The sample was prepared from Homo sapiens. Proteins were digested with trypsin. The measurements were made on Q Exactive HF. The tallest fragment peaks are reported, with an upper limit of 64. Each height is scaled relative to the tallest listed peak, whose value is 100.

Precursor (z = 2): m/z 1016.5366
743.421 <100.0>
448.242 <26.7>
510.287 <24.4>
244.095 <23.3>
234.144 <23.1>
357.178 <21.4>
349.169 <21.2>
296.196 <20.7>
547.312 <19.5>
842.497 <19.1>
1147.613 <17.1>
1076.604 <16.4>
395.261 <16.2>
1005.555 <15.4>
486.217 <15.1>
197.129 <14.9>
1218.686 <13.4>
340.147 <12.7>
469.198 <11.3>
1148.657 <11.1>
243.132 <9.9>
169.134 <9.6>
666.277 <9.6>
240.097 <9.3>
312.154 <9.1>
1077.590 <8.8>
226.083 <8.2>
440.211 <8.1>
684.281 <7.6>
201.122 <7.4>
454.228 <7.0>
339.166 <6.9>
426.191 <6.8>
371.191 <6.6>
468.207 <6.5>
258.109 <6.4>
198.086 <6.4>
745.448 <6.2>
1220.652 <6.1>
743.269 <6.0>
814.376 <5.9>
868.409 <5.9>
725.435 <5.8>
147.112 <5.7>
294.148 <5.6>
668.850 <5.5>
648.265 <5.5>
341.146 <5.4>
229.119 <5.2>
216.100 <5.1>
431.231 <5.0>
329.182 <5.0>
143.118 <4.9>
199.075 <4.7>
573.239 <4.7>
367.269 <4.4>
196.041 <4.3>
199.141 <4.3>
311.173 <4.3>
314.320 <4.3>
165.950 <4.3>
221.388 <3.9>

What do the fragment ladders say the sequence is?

Neutral mass 2031.059 Da (precursor m/z 1016.5366, 2+).

y series, C-terminal residue first, counted from water plus a proton (19.018):
y1 147.112: +128.094 = K
y2 234.144: +87.032 = S
y3 349.169: +115.025 = D
y4 448.242: +99.073 = V
y5 547.312: +99.070 = V
y7 743.421: +196.109 = possibly P + V (order not shown)
y8 842.497: +99.076 = V
y9 1005.555: +163.058 = Y
y10 1076.604: +71.049 = A
y12 1218.686: +142.082 = tentatively A + A
Whole peptide (MH+) minus the last y ion: 813.38 = a gap (residues unknown)

The b ions, taken from the N-terminus, build up from a proton (1.007):
b2 244.095: +243.088 = possibly D + Q, or E + N, or G + W (order not shown)
b3 357.178: +113.083 = L/I
b4 486.217: +129.039 = E

b 486.217 plus y 1218.686 differs from the neutral mass plus two protons by 328.17 = a gap (residues unknown)

Together the steps give <243.088>LE<328.17><142.082>AYV<196.109>VVDSK, with each open stretch written as its mass. I and L are not distinguished.

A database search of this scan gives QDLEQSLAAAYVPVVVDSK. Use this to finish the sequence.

- QD: calculated 243.086, observed 243.088
- QSL: calculated 328.175, observed 328.17
- AA: calculated 142.074, observed 142.082
- PV: calculated 196.121, observed 196.109
The peptide's calculated mass is 2031.052 Da.

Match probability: 0.99
Fragment ions: 147.112 y1; 234.144 y2; 349.169 y3; 448.242 y4; 547.312 y5; 743.421 y7; 842.497 y8; 1005.555 y9; 1076.604 y10; 1147.613 y11; 1218.686 y12; 244.095 b2; 357.178 b3; 486.217 b4; 226.083 b2-18; 339.166 b3-18; 340.147 b3-17; 468.207 b4-18; 469.198 b4-17; 684.281 b6-17; 868.409 b8-17; 216.100 a2; 329.182 a3; 169.134 int VP-28; 197.129 int VP; 201.122 int SL; 229.119 int DL; 240.097 int EQ-18; 243.132 int LE; 258.109 int EQ; 296.196 int VPV; 371.191 int LEQ; 431.231 int AYVP